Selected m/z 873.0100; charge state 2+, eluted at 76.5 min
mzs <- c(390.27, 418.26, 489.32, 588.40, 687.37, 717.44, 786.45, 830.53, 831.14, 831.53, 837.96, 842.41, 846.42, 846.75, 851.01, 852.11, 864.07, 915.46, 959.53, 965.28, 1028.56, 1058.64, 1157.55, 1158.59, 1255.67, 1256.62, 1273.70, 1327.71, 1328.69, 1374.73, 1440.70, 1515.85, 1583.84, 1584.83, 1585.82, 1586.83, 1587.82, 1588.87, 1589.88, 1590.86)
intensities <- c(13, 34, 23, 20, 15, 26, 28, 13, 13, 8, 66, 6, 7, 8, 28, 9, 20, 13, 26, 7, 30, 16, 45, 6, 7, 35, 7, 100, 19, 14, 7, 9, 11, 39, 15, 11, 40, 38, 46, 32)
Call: (+304.21)-IAVELEVSQTPVR, 99%
PTMs: a TMTpro tag on the N-terminus | Formula: C71[13C]7H134N18[15N]2O24 | Monoisotopic mass: 1744.0055 Da | Backbone bonds with an ion: 9 of 12 | Source protein: Transcriptional regulator, GntR family (KY5_2167, A0A291Q6R4) | Position in protein: 37-49 | Measured neutral mass: 1744.005 Da
Peak annotations: 390.27 a1, 418.26 b1, 489.32 b2, 588.40 b3, 687.37 y6, 717.44 b4, 786.45 y7, 830.53 b5, 864.07 parent-H2O(2+), 915.46 y8, 959.53 b6, 1028.56 y9, 1058.64 b7, 1157.55 y10, 1158.59 y10 13C, 1255.67 b9-H2O, 1256.62 y11, 1273.70 b9, 1327.71 y12, 1328.69 y12 13C, 1374.73 b10

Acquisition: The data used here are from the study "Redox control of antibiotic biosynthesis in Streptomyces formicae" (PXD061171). The sample was obtained from Streptomyces formicae. Experimental condition: material: whole-cell biomass; medium: SFM agar; time: 5 days growth. The protease used was trypsin. Instrument used: Orbitrap Eclipse. Fragmentation used: CID. MS2 resolution: low (0.5 m/z tolerance).